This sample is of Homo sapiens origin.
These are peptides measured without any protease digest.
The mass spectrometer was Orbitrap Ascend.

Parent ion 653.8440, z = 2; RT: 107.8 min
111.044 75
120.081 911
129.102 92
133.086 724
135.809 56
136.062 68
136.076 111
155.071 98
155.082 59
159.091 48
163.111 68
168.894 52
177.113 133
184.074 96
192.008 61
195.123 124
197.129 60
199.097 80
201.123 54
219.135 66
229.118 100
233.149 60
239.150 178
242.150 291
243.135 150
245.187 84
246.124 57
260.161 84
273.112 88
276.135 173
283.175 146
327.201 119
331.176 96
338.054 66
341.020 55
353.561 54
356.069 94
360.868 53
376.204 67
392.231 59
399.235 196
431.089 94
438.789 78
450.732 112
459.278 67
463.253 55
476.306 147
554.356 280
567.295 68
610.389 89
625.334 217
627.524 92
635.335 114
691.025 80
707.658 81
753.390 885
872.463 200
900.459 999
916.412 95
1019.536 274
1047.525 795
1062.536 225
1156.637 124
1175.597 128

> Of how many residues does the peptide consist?
The peptide is 10 residues long.

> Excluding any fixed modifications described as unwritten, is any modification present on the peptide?
No.

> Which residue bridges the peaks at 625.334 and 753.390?
The residue matching the gap of 128.056 is glutamine (Q), residue mass 128.059.

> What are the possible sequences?
RELPEQFFQL 0.99

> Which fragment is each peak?
120.081 = F immonium | 242.150 = y2-H2O | 243.135 = y2-NH3 | 260.161 = y2 | 276.135 = int. QF | 399.235 = b3 | 450.732 = b7++ | 625.334 = b5 | 753.390 = b6 | 872.463 = a7 | 900.459 = b7 | 1019.536 = a8 | 1047.525 = b8 | 1175.597 = b9

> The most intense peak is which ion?
m/z 900.459 represents b7, namely the first 7 residues (RELPEQF), charge 1+.

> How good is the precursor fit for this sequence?
Calculation gives m/z 653.8431, hence an error of +1.3 ppm.

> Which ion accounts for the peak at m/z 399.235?
m/z 399.235: b3, the first 3 residues (REL), charge 1+.

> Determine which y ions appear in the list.
y2.